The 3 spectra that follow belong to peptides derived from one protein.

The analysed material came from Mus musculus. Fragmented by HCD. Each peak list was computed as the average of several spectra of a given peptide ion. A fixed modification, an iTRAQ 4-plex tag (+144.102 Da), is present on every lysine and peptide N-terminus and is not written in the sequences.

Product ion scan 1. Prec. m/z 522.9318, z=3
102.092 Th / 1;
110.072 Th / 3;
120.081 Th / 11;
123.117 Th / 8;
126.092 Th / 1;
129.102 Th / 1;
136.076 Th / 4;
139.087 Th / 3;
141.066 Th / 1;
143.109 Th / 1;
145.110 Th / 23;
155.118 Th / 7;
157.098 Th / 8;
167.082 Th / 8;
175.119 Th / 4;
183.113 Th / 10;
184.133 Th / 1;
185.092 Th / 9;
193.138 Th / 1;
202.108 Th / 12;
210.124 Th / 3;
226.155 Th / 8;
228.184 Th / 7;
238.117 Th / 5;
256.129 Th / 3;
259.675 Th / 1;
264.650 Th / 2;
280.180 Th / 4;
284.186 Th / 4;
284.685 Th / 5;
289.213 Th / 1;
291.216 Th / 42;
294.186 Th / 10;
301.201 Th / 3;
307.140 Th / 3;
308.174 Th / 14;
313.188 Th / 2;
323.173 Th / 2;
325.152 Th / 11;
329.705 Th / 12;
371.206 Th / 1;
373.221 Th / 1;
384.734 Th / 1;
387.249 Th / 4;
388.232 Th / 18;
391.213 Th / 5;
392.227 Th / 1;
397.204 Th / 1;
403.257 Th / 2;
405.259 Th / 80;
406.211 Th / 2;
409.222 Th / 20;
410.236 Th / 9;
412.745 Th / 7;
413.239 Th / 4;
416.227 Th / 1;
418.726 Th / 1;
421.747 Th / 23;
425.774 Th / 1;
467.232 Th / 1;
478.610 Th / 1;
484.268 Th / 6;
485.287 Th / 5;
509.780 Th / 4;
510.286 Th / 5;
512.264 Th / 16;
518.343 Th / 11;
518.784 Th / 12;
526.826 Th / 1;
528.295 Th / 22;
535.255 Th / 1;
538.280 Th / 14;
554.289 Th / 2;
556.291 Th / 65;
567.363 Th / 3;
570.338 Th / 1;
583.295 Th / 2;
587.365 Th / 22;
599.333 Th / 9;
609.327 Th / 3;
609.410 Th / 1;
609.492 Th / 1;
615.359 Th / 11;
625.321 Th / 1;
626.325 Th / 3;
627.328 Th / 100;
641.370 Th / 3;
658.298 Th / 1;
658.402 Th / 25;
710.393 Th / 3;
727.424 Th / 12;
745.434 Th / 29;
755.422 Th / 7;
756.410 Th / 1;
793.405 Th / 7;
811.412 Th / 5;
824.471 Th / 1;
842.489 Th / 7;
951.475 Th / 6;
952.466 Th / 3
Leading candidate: YTFAPSAS(ph)LNK
Confidence in the match: 99%
Also possible: -
Labelled peaks: {"immonium F": 120.08, "immonium Y": 136.08, "intact tag": 145.11, "internal PS-CO": 157.10, "internal PS-H2O": 167.08, "internal PS": 185.09, "internal APS-H2O": 238.12, "internal APS": 256.13, "y_3++": 259.68, "a_1": 280.18, "y_1": 291.22, "y_4-H3PO4++": 294.19, "b_1": 308.17, "y_5-H3PO4++": 329.71, "y_6-H3PO4++": 373.22, "y_2-H2O": 387.25, "y_2-NH3": 388.23, "b_2-H2O": 391.21, "y_2": 405.26, "b_2": 409.22, "y_7-H3PO4++": 421.75, "y_3": 518.34, "a_3": 528.30, "b_3-H2O": 538.28, "b_3": 556.29, "y_4-H3PO4": 587.37, "a_4": 599.33, "b_4": 627.33, "y_5-H3PO4": 658.40, "y_6-H3PO4": 745.43, "b_6-H2O": 793.41, "b_6": 811.41, "y_7-H3PO4": 842.49, "b_8-H3PO4": 951.48, "b_8-H3PO4 M+1": 952.47}

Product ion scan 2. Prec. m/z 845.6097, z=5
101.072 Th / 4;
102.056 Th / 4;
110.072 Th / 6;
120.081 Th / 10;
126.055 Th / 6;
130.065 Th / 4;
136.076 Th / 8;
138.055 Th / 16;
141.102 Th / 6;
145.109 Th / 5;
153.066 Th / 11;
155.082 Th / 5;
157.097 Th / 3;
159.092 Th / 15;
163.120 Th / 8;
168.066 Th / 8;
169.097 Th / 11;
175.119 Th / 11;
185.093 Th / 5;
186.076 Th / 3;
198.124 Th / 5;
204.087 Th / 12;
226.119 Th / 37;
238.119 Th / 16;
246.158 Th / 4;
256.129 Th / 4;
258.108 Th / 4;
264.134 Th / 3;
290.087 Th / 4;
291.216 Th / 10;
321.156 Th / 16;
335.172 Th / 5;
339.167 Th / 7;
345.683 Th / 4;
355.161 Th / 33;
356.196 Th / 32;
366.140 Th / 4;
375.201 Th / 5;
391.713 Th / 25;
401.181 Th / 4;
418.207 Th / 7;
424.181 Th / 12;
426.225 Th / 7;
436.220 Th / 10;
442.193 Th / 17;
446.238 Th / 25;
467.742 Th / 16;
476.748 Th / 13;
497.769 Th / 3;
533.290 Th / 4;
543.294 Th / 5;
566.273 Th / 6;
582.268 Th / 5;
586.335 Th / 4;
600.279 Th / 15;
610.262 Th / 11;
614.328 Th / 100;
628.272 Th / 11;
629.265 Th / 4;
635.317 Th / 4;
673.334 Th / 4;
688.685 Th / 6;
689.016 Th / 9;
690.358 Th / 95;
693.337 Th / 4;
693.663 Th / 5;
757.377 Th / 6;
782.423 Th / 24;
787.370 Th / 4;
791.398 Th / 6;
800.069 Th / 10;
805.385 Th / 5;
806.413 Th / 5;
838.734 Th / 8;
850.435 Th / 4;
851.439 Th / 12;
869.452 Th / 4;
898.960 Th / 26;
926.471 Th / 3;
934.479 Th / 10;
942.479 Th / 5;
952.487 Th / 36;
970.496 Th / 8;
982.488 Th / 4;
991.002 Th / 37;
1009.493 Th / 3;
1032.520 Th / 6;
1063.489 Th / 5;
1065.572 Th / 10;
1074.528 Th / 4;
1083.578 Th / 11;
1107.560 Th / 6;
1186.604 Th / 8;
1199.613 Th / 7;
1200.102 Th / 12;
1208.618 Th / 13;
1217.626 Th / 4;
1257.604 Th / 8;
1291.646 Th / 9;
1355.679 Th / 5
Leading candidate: TEAPAPASTIPQESWPGPTT(ph)PSPTSRPPWAVDPAFAER
Confidence in the match: 95%
Also possible: -
Labelled peaks: {"immonium Q": 101.07, "immonium E": 102.06, "immonium F": 120.08, "internal AP-CO": 141.10, "intact tag": 145.11, "internal PG": 155.08, "internal PS-CO": 157.10, "immonium W": 159.09, "internal AP": 169.10, "y_1": 175.12, "internal PS": 185.09, "internal PQ-CO": 198.12, "internal PQ": 226.12, "internal PAS-H2O": 238.12, "b_1": 246.16, "internal PAS": 256.13, "internal QE": 258.11, "y_6++": 345.68, "internal PQE": 355.16, "b_2": 375.20, "internal PQES": 442.19, "b_3": 446.24, "b_4": 543.29, "a_5": 586.34, "b_5": 614.33, "internal PQESW": 628.27, "y_6-NH3": 673.33, "y_6": 690.36, "b_7": 782.42, "y_21+++": 787.37, "y_14-NH3++": 791.40, "y_7": 805.39, "y_23+++": 838.73, "y_15++": 850.44, "b_8-H2O": 851.44, "b_8": 869.45, "y_16++": 898.96, "y_17++": 942.48, "b_9-H2O": 952.49, "b_9": 970.50, "y_18-NH3++": 982.49, "y_18++": 991.00, "y_19-H3PO4++": 1032.52, "b_10-H2O": 1065.57, "b_10": 1083.58, "y_23-H3PO4++": 1208.62, "y_23++": 1257.60, "y_12": 1355.68}

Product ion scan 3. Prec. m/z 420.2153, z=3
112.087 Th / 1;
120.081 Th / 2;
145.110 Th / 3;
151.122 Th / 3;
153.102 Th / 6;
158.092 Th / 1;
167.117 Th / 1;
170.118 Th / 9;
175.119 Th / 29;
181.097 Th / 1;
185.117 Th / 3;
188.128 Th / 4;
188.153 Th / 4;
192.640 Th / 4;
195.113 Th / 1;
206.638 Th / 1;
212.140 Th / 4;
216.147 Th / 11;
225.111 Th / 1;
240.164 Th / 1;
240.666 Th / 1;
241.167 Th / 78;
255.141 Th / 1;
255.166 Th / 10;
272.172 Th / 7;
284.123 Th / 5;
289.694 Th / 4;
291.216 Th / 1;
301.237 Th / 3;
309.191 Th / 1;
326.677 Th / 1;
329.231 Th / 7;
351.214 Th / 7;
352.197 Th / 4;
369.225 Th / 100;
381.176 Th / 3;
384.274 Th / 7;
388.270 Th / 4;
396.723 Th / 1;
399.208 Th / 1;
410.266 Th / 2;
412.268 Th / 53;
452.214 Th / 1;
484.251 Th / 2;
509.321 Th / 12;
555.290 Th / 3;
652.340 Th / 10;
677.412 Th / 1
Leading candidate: ALT(ph)PPADPPR
Confidence in the match: 99%
Also possible: -
Labelled peaks: {"immonium R-NH3": 112.09, "intact tag": 145.11, "y_1-NH3": 158.09, "internal PP-CO": 167.12, "y_1": 175.12, "y_3++": 185.12, "a_1": 188.15, "internal PP": 195.11, "b_1": 216.15, "y_2": 272.17, "internal PAD": 284.12, "a_2": 301.24, "y_6++": 326.68, "b_2": 329.23, "y_3-H2O": 351.21, "y_3-NH3": 352.20, "y_3": 369.23, "internal PPAD": 381.18, "b_3-H3PO4": 412.27, "y_4": 484.25, "b_4-H3PO4": 509.32, "y_5": 555.29, "y_6": 652.34, "b_6-H3PO4": 677.41}

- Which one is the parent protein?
  PDZ and LIM domain protein 7 (Pdlim7, Q3TJD7).

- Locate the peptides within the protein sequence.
  ALTPPADPPR (94-103), YTFAPSASLNK (104-114), TEAPAPASTIPQESWPGPTTPSPTSRPPWAVDPAFAER (196-233).

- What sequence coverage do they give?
  13% of the protein: 59 of 457 residues.